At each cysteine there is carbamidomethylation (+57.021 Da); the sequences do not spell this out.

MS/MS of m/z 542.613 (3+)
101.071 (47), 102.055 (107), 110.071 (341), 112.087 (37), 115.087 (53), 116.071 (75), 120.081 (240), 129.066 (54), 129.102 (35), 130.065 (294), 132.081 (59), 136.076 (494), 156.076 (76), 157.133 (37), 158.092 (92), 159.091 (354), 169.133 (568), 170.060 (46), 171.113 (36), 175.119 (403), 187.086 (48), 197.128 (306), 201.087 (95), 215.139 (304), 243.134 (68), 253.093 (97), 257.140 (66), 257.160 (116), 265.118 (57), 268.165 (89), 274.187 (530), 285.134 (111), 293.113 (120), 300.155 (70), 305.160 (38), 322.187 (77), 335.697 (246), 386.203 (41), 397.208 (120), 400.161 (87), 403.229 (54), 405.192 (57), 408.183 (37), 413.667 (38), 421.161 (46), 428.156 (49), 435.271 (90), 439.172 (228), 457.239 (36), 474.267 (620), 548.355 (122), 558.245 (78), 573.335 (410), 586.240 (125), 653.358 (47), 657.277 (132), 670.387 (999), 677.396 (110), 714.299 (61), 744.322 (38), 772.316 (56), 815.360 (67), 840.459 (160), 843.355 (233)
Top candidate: WDHFWALPVAEVR
Est. probability: 99%
Other possibilities: -
Modified residues: none | Molecular formula: C79H108N20O18 | Calculated mass: 1624.8150 Da | Explained intensity: 72% | Backbone bonds with an ion: 10 of 12 | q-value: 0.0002 | Measured neutral mass: 1624.817 Da | Residues whose order the peaks leave open: W1-H3
Peak identities:
ion	m/z
y1	175.119
y2	274.187
y3	403.229
y4	474.267
y5	573.335
y6	670.387
y6++	335.697
b3	439.172
b4	586.240
b5	772.316
b6	843.355
y1-NH3	158.092
y2-NH3	257.160
y3-NH3	386.203
y4-NH3	457.239
y6-NH3	653.358
b3-H2O	421.161
a4	558.245
a5	744.322
a6	815.360
int PV-CO	169.133
int VA	171.113
int PV	197.128
int AE	201.087
int DH	253.093
int HF-CO	257.140
int PVA	268.165
int HF	285.134
int VAE	300.155
int PVAE	397.208
int DHF	400.161
int FWA	405.192
immonium E	102.055
immonium H	110.071
immonium R-NH3	112.087
immonium F	120.081
immonium W	159.091

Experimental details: Species sampled: Synechococcus elongatus PCC 7942 = FACHB-805. Experimental condition: strain: PCC 7942; material: isolated thylakoid membranes; genotype: wild type; medium: BG11; treatment: growth light (40 µmol photons m-2 s-1); time: 14 days. enzyme=trypsin. Mass spectrometer: Q Exactive.